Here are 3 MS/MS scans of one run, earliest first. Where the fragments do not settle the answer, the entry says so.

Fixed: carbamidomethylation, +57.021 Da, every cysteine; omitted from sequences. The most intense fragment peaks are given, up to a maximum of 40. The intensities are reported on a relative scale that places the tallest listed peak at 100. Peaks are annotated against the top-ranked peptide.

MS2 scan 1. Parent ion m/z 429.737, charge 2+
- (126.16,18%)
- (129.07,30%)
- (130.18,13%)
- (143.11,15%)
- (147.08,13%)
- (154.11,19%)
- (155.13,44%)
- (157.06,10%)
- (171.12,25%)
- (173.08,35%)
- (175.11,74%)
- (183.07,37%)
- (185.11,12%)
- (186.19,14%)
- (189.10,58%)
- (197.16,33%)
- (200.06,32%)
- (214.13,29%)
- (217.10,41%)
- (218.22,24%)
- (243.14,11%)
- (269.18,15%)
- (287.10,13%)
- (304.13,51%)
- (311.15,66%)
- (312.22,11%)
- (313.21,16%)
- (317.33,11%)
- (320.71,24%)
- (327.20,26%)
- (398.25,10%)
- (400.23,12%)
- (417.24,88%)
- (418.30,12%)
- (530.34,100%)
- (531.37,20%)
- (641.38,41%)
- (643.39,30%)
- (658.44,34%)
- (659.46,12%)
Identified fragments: 175.11 (y_1 +R), 304.13 (y_2 +E), 417.24 (y_3 +L), 530.34 (y_4 +L), 658.44 (y_5 +Q), 157.06 (y_1-18), 287.10 (y_2-17), 400.23 (y_3-17), 183.07 (b_2-18), 311.15 (b_3-18), 173.08 (a_2), 418.30 (y_3 M+1), 531.37 (y_4 M+1), 659.46 (y_5 M+1)
Suggested sequence: EAQLLER (probable)
Modified residues: none
Intensity explained: 48%

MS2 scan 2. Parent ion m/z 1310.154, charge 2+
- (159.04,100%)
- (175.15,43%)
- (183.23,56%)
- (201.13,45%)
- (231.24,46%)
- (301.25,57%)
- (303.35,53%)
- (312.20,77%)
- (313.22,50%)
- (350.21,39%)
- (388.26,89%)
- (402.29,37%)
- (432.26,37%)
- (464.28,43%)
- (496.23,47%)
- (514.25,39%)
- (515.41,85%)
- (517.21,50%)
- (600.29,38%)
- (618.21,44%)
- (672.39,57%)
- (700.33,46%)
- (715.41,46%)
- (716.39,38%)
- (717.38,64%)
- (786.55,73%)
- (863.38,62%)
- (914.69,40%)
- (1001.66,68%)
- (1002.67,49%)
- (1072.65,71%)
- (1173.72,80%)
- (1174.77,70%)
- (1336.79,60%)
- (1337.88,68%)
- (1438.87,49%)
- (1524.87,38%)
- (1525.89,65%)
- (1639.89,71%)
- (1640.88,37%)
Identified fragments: no assignments
Suggested sequence: not identified

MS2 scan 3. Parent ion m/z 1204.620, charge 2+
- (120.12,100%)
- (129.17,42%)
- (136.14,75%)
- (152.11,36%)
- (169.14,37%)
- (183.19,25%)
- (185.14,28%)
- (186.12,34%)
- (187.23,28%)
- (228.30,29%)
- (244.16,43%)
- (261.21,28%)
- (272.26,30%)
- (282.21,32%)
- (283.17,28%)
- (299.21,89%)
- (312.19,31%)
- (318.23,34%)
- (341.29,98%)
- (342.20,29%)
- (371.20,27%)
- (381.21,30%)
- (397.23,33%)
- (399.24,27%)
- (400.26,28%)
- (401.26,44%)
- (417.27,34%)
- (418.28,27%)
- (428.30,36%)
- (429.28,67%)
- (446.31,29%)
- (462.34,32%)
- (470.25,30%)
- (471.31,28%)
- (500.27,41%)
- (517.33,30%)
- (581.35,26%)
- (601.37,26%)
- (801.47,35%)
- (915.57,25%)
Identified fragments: 244.16 (y_2 +PK), 341.29 (y_3 +P), 801.47 (y_8), 186.12 (b_2 +QG), 299.21 (b_3 +L), 446.31 (b_4 +F), 129.17 (y_1-18), 169.14 (b_2-17), 282.21 (b_3-17), 428.30 (b_4-18), 429.28 (b_4-17), 517.33 (a_5), 120.12 (imm F), 136.14 (imm Y)
Suggested sequence: QGLFVYPSLTVTWDGSTTNPPK (favoured)

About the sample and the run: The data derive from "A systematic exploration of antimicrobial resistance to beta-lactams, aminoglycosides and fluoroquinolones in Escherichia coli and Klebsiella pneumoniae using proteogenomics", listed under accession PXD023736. Species of origin: Escherichia coli. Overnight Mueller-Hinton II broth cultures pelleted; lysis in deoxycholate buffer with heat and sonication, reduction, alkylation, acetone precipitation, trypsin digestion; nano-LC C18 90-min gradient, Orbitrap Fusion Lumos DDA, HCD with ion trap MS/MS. The sample: material: cell pellet; medium: Mueller-Hinton II broth; time: overnight culture. Cleavage enzyme: trypsin. Acquired on Orbitrap Fusion Lumos with HCD. Low-resolution MS/MS; allow 0.5 m/z on fragment masses.